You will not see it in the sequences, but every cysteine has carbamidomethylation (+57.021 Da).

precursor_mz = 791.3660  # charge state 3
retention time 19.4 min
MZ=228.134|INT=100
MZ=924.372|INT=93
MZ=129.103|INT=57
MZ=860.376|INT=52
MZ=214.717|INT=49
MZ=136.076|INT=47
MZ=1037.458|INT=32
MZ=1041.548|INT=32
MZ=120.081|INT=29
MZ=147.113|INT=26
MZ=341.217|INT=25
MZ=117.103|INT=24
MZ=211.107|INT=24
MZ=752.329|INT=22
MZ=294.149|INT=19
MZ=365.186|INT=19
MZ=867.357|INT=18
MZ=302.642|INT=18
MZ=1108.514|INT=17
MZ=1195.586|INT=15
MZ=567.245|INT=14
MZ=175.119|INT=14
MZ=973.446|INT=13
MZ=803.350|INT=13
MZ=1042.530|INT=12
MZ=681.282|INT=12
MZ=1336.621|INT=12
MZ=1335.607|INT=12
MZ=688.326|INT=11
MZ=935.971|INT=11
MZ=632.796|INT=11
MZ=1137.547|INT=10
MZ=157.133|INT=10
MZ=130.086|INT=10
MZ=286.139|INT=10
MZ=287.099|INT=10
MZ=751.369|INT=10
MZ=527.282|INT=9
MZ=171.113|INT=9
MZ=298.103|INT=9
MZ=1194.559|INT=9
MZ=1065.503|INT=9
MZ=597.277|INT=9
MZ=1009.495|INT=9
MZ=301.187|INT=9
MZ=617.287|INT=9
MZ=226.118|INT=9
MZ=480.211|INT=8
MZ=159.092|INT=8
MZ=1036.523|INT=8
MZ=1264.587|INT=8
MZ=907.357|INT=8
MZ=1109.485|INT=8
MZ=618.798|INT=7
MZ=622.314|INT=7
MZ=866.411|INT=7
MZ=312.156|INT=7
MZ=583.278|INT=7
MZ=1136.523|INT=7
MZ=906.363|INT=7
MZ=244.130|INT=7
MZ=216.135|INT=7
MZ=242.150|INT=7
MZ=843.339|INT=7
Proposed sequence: VQLADKYMS[+27.9949]EAALGDANSDAM[+15.9949]K
How sure: 0.55
Not ruled out: VQLADK[+27.9949]YMSEAALGDANSDAM[+15.9949]K (confidence 0.20); something unlisted (confidence 0.25)
These differ only in where the modification sits.
Annotated peaks (first sequence): {"y1+": 147.113, "y2+": 294.149, "y3+": 365.186, "y4+": 480.211, "y5+": 567.245, "y6+": 681.282, "y7+": 752.329, "y8+": 867.357, "y9+": 924.372, "y10+": 1037.458, "b2+": 228.134, "b3+": 341.217, "b5+": 527.282, "b10++": 597.277, "b11+": 1264.587, "b11++": 632.796, "b12+": 1335.607, "y1-H2O+": 129.103, "y1-NH3+": 130.086, "y3-CH4SO+": 301.187, "y6-CH4SO+": 617.287, "y7-CH4SO+": 688.326, "y8-CH4SO+": 803.350, "y9-CH4SO+": 860.376, "y9-H2O+": 906.363, "y9-NH3+": 907.357, "b2-NH3+": 211.107, "internal-LG": 171.113, "internal-DK-CO": 216.135, "internal-QL": 242.150, "internal-DK": 244.130, "internal-LGD": 286.139, "imm(Y)": 136.076, "b12+ 13C": 1336.621}

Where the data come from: Sample organism: Brachypodium distachyon. Conditions of this sample: material: leaf; health: healthy; extract: co-immunoprecipitation eluate, in-gel trypsin digest. Proteins were subjected to digestion with trypsin. Acquired on Q Exactive HF with HCD.